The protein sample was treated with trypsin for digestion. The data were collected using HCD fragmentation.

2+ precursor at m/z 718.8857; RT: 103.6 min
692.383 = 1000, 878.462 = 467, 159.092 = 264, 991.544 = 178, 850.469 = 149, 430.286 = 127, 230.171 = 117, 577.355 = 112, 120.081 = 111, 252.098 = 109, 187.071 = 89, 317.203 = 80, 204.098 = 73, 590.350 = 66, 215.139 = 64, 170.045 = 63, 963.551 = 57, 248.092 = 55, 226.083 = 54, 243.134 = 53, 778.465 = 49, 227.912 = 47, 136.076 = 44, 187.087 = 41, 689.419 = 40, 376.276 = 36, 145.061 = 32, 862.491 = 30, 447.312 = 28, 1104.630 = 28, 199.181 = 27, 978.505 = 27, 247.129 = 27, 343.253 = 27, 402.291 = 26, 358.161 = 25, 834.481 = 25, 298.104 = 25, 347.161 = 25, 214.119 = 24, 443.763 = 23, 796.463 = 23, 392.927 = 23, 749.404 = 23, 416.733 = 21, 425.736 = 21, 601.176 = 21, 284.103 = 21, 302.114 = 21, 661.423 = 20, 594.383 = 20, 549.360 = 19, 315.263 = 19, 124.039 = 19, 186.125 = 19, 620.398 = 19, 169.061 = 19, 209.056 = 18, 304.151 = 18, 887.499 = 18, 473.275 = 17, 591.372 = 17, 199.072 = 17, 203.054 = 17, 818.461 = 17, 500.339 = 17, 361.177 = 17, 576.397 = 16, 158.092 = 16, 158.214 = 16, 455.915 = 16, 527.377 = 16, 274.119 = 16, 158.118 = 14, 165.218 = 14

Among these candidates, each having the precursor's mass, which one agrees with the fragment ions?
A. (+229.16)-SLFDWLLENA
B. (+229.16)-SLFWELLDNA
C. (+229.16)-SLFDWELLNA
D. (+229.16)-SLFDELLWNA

(A)
Matched b and y ions by option: 8 for A, 4 for B, 6 for C and 5 for D.

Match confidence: near certain, 99%
Peaks accounted for: {"692.383": "b4", "878.462": "b5", "159.092": "Imm-W", "991.544": "b6", "850.469": "a5", "430.286": "b2", "230.171": "tag ion", "577.355": "b3", "120.081": "Imm-F", "187.071": "y2-17", "317.203": "b1", "204.098": "y2", "215.139": "int LE-28", "963.551": "a6", "243.134": "int LE", "1104.630": "b7", "402.291": "a2", "302.114": "int DW", "549.360": "a3", "274.119": "int DW-28"}